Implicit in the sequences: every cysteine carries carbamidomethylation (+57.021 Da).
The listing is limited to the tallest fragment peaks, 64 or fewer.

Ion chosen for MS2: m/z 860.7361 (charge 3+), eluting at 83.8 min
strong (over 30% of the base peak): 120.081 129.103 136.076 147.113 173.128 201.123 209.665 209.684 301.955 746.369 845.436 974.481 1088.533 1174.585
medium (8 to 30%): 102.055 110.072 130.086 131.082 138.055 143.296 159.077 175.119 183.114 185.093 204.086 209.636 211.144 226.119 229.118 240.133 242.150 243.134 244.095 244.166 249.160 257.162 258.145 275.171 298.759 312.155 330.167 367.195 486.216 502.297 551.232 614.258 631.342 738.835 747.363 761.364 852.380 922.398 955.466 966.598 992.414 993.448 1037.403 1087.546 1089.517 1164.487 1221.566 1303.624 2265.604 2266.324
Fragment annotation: 147.113 -> y1 +K, 275.171 -> y2 +Q, 502.297 -> y4 +NL, 631.342 -> y5 +E, 746.369 -> y6 +D, 845.436 -> y7 +V, 974.481 -> y8 +E, 1087.546 -> y9 +I, 1174.585 -> y10 +S, 1303.624 -> y11 +E, 551.232 -> b4, 761.364 -> b6 +PL, 1164.487 -> b10, 129.103 -> y1-H2O, 130.086 -> y1-NH3, 257.162 -> y2-H2O, 258.145 -> y2-NH3, 173.128 -> int(SI-CO), 183.114 -> int(SI-H2O), 201.123 -> int(SI), 211.144 -> int(PL), 229.118 -> int(DI), 242.150 -> int(LQ), 243.134 -> int(IE), 312.155 -> int(IES-H2O), 330.167 -> int(IES), 614.258 -> int(PLCGAD), 102.055 -> imm. E, 120.081 -> imm. F
Top candidate: FKDCPLCGADIESIEVDENLQK - secure, 99%
Mods: only the fixed ones; Intensity explained: 59%; Cleavages seen: 13 of 21; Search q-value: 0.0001; Observed mass: 2579.186 Da

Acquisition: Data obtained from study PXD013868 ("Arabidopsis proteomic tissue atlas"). Sample species: Arabidopsis thaliana. Sample conditions: strain: Columbia-0; genotype: wild type. Protein cleavage by trypsin. MS instrument: Q Exactive HF | fragmentation: HCD.